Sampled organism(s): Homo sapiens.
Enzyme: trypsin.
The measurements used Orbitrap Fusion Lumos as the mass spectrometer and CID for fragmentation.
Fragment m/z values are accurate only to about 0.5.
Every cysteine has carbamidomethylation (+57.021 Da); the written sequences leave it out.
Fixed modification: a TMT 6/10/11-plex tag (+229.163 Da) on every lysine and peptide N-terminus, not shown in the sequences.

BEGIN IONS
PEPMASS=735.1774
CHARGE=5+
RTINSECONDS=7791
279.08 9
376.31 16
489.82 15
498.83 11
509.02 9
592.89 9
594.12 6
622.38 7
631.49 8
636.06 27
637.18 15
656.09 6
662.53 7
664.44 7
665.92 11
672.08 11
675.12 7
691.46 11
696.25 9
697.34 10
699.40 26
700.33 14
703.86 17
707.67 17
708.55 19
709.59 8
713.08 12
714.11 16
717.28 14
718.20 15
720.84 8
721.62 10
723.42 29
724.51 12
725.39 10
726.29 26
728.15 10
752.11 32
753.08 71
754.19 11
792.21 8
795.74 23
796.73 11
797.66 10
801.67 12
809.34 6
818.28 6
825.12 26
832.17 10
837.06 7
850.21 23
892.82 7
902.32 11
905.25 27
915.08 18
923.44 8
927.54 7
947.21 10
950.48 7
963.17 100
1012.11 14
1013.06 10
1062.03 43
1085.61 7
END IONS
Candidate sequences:
1) LPIGDVATQYFADRDMFCAGRVPEEDLK 99%
Modified residues: only the fixed ones
Calculated mass: 3670.8529 Da
Precursor error: -0.6 ppm
Backbone bonds with an ion: 6 of 27
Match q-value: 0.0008
Protein: T-complex protein 1 subunit eta (CCT7, Q99832)
Taxon: Homo sapiens
Observed mass: 3670.851 Da
Residues whose order the peaks leave open: L1-T8, Q9-M16, A19-D26
Labelled peaks:
mz,ion
376.31,y1
672.08,y10^2
752.11,y11^2
892.82,y20^3
1012.11,b16^2
1085.61,b17^2
1062.03,b26^3